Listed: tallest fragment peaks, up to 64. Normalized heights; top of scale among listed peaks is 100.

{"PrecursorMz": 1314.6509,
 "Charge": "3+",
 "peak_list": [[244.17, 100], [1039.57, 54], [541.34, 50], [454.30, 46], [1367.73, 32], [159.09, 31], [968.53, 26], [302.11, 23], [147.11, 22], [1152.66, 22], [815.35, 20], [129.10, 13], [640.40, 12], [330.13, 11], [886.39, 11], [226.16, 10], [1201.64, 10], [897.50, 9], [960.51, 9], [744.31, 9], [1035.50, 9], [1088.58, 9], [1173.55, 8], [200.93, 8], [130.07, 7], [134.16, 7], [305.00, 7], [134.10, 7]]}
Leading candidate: DWAEELAAFSQSAHLLQQAEYWSQIAAEQVSPLPK
Probability correct: 90%
Error: +0.9 ppm; Intensity explained: 86%; Bonds covered: 14 of 34; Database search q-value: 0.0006; Taxon: Bacillus subtilis; Neutral mass: 3940.931 Da; Residues the ladder does not order: D1-W2, A3-L6, F9-W22, S23-Q24, E28-Q29, P32-L33
Peaks accounted for: 147.11 [y1], 244.17 [y2], 454.30 [y4], 541.34 [y5], 640.40 [y6], 897.50 [y8], 968.53 [y9], 1039.57 [y10], 1152.66 [y11], 1367.73 [y13], 302.11 [b2], 744.31 [b6], 815.35 [b7], 886.39 [b8], 129.10 [y1-H2O], 226.16 [y2-H2O], 330.13 [internal AEE], 159.09 [imm. W]

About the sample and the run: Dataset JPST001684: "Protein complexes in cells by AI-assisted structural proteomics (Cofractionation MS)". Sample organism: Bacillus subtilis subsp. subtilis str. 168. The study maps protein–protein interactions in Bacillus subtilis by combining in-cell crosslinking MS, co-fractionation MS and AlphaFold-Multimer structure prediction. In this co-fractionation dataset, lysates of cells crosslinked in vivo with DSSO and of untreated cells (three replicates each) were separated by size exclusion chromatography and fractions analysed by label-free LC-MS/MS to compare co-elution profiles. Enzyme used for proteolysis: trypsin. What were the spectra measured on? Q Exactive.